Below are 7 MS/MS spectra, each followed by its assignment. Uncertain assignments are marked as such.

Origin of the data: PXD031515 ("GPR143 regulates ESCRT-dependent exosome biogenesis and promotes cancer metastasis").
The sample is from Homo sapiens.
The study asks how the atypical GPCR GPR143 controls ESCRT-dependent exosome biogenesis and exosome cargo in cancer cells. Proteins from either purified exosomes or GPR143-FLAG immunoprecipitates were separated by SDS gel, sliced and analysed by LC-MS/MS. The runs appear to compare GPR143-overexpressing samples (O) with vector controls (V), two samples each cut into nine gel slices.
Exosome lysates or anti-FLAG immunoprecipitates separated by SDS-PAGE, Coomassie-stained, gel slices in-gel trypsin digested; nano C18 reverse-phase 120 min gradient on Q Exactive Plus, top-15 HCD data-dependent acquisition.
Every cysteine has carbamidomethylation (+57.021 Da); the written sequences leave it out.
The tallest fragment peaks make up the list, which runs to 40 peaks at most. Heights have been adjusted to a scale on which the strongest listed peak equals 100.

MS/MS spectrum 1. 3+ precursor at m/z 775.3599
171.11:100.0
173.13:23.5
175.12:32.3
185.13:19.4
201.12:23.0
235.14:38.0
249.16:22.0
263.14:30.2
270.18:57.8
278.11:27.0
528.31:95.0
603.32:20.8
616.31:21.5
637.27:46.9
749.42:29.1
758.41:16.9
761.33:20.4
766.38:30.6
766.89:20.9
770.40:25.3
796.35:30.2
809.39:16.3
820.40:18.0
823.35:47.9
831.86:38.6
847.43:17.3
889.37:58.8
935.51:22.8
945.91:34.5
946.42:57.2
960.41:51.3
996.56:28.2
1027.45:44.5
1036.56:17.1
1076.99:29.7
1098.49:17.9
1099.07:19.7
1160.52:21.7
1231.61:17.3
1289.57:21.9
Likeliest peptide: AVVYLDAACAESLHWGCGSTR picked at isotope +1
Certainty: 0.99
Alternatives: none found
Elemental formula: C99H151N29O32S2; Calculated monoisotopic mass: 2322.0521 Da
Ions assigned: 171.11 (b2), 528.31 (b5-H2O), 889.37 (y16++), 270.18 (b3), 946.42 (y17++ isotope), 960.41 (y8), 823.35 (y7), 637.27 (y6), 1027.45 (y18++), 831.86 (y15++), 235.14 (internal-VY-CO), 945.91 (y17++), 175.12 (y1), 263.14 (internal-VY), 796.35 (y14++), 1076.99 (y19++), 173.13 (internal-SL-CO), 201.12 (internal-SL), 1289.57 (y11), 1160.52 (y10)

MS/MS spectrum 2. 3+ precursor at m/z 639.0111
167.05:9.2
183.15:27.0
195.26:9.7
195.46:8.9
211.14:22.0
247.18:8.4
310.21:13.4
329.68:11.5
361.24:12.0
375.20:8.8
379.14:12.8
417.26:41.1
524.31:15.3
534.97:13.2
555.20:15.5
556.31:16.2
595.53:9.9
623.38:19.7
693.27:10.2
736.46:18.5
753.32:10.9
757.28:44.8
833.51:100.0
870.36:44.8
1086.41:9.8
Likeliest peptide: M[Oxidation]LM[Oxidation]M[Oxidation]MALLVPLVYTIK
Certainty: 0.75
Alternatives: MLM[Oxidation]M[Oxidation]M[Oxidation]ALLVPLVYTIK (prob. 0.10); M[Oxidation]LM[Oxidation]MM[Oxidation]ALLVPLVYTIK (prob. 0.05); M[Oxidation]LMM[Oxidation]M[Oxidation]ALLVPLVYTIK (prob. 0.05)
Ions assigned (top candidate): 833.51 (y7), 870.36 (b7), 757.28 (b6), 417.26 (y7++), 183.15 (internal-PL-CO), 211.14 (internal-PL), 623.38 (y5), 736.46 (y6), 555.20 (b4), 524.31 (y4), 310.21 (internal-LVP), 361.24 (y3), 693.27 (b6-CH4SO)

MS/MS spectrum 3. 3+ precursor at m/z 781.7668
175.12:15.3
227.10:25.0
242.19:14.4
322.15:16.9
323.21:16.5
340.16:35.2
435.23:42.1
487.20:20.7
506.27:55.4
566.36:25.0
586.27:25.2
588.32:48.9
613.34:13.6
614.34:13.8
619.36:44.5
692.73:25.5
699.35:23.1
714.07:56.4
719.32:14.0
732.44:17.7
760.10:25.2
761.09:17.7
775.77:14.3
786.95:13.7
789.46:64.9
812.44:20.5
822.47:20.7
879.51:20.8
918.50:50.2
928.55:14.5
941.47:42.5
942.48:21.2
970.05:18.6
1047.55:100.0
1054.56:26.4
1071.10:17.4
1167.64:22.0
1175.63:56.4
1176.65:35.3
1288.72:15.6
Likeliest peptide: TTHM[Oxidation]VLLEIIKEEGLLAPYR picked at isotope +1
Certainty: 0.99
Alternatives: none found
Elemental formula: C106H176N26O31S; Calculated monoisotopic mass: 2341.2716 Da
Ions assigned: 1047.55 (y9), 789.46 (y7), 714.07 (y18+++), 1175.63 (y10), 506.27 (y4), 918.50 (y8), 588.32 (y10++), 619.36 (y5), 941.47 (b8), 435.23 (y3), 1176.65 (y10 isotope), 340.16 (b3), 1054.56 (b9), 760.10 (parent-CH4SO+++), 586.27 (b5), 699.35 (b6), 1167.64 (b10), 942.48 (b8 isotope), 487.20 (b4), 822.47 (y14++), 812.44 (b7), 732.44 (y6), 322.15 (b3-H2O), 1288.72 (y11), 175.12 (y1), 928.55 (y16++), 242.19 (internal-IK)

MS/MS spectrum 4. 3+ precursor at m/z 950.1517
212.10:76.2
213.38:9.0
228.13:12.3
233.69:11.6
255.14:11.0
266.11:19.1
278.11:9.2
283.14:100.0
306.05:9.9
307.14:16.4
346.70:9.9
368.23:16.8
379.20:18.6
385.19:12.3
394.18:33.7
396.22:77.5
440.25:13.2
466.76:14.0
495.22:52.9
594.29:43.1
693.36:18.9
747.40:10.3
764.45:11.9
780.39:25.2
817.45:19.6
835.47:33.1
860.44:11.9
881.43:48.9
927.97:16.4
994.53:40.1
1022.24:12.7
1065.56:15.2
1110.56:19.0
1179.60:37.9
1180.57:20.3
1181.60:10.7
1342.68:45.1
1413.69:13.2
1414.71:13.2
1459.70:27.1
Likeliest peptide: NPALPLGTAPWTSQAYNALTSVVTSCK picked at isotope +1
Certainty: 0.99
Alternatives: none found
Elemental formula: C126H199N33O40S; Calculated monoisotopic mass: 2846.4273 Da
Ions assigned: 283.14 (b3), 396.22 (b4), 212.10 (b2), 495.22 (y4), 881.43 (y8), 1342.68 (y12), 594.29 (y5), 994.53 (y9), 1179.60 (y11), 394.18 (y3), 835.47 (b9), 780.39 (y7), 817.45 (b9-H2O), 266.11 (b3-NH3), 693.36 (y6), 379.20 (b4-NH3), 368.23 (a4), 307.14 (y2), 1065.56 (y10), 1414.71 (y13 isotope), 1413.69 (y13), 440.25 (internal-PLGTA), 385.19 (internal-PWT), 255.14 (a3), 747.40 (b8-NH3), 278.11 (internal-YN)

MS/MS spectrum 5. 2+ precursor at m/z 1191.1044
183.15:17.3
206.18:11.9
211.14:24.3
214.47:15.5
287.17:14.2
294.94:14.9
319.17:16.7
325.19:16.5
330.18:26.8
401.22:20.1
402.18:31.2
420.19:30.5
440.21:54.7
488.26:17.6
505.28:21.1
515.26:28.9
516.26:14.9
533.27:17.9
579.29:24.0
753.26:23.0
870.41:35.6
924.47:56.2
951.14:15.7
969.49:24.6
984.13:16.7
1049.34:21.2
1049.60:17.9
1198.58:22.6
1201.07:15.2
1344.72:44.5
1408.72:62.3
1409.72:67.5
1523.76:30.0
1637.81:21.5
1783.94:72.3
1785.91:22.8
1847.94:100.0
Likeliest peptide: FANSLPINDPLQTVYQLM[Oxidation]SGR picked at isotope +1
Certainty: 0.99
Alternatives: none found
Elemental formula: C105H166N28O33S; Calculated monoisotopic mass: 2379.1893 Da
Ions assigned: 1847.94 (y16), 1783.94 (y16-CH4SO), 1409.72 (y12 isotope), 1408.72 (y12), 924.47 (y16++), 440.21 (internal-PIND), 1344.72 (y12-CH4SO), 870.41 (y7), 402.18 (b4-H2O), 420.19 (b4), 1523.76 (y13), 515.26 (b5-H2O), 969.49 (y8), 211.14 (internal-LP), 579.29 (y5), 1198.58 (y10), 1637.81 (y14), 505.28 (a5), 533.27 (b5), 183.15 (internal-LP-CO), 319.17 (y3), 325.19 (internal-PIN), 516.26 (b5-H2O isotope)

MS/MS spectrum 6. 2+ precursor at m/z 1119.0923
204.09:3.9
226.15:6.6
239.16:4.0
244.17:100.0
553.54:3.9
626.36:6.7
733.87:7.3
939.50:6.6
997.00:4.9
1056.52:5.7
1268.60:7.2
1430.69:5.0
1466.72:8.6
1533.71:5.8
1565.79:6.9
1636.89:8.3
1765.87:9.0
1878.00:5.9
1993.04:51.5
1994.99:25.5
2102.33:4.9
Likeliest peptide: no peptide assigned

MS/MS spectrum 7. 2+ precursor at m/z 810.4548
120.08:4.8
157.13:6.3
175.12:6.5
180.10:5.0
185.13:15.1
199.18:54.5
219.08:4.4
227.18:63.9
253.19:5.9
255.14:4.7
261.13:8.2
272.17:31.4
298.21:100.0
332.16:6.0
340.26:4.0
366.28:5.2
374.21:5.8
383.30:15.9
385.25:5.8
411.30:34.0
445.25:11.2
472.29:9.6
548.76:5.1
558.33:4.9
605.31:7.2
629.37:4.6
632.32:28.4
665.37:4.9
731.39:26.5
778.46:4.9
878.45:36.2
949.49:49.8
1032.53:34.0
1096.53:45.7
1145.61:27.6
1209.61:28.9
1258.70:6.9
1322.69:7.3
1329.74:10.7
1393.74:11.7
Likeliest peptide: LIALLM[Oxidation]AFVCSLPR
Certainty: 0.99
Alternatives: none found
Elemental formula: C74H126N18O18S2; Calculated monoisotopic mass: 1618.8939 Da
Ions assigned: 298.21 (b3), 227.18 (b2), 199.18 (a2), 949.49 (y8), 1096.53 (y9), 878.45 (y7), 1032.53 (y9-CH4SO), 411.30 (b4), 272.17 (y2), 1209.61 (y10), 632.32 (y5), 1145.61 (y10-CH4SO), 731.39 (y6), 383.30 (a4), 185.13 (internal-IA), 1393.74 (y12), 445.25 (internal-ALLM[Oxidation]), 1329.74 (y12-CH4SO), 472.29 (y4), 261.13 (internal-LM[Oxidation]), 1322.69 (y11), 605.31 (y10++), 1258.70 (y11-CH4SO), 175.12 (y1), 157.13 (internal-IA-CO), 332.16 (internal-LM[Oxidation]A), 374.21 (internal-LLM[Oxidation]), 385.25 (y3), 548.76 (y9++), 778.46 (parent-CH4SO++), 120.08 (F immonium), 255.14 (y2-NH3), 219.08 (internal-M[Oxidation]A)